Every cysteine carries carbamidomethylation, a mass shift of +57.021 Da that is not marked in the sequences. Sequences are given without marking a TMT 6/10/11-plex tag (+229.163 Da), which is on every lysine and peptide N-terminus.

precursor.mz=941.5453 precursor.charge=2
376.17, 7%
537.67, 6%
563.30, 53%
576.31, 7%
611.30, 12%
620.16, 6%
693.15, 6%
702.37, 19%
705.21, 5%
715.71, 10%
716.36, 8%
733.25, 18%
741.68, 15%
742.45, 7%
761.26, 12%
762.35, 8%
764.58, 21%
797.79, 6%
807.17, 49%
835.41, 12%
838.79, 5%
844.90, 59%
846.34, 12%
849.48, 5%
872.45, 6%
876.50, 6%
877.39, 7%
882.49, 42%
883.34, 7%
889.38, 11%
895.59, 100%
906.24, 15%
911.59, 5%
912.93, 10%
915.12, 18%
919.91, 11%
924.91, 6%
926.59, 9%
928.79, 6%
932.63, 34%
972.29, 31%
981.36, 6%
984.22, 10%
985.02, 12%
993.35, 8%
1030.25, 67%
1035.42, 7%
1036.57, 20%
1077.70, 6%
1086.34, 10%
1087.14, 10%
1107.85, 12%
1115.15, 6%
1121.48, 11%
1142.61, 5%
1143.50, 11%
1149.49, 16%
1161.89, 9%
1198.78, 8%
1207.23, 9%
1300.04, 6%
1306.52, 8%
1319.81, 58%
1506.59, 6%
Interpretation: AFDGIIFQGQSLK
Reliability: confident, 99%
Also possible: nothing close
Modified residues: only the fixed ones
Chemical formula: C82[13C]8H142N18[15N]2O23
Calculated mass: 1881.0766 Da
Intensity explained: 29%
Bond coverage: 8 of 12
Source protein: Splicing factor U2AF 65 kDa subunit (U2af2, P26369)
Position in protein: 213-225
Observed mass: 1881.076 Da
Specificity: one end was not made by the enzyme
Order taken from the database: A1-D3, G9-Q10, S11-L12
Fragment matches: 376.17 [y1] | 563.30 [b3] | 576.31 [y3] | 620.16 [b4] | 705.21 [a5] | 733.25 [b5] | 761.26 [y5] | 846.34 [b6] | 872.45 [y6-NH3] | 889.38 [y6] | 932.63 [prec-H2O(2+)] | 993.35 [b7] | 1036.57 [y7] | 1121.48 [b8] | 1149.49 [y8] | 1306.52 [b10] | 1319.81 [y10] | 1506.59 [b12]

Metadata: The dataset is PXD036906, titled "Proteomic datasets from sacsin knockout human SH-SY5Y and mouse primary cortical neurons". organism=Mus musculus. The proteins had been digested by trypsin. The data were collected using CID fragmentation. The fragment scans are low resolution (about ±0.5 m/z).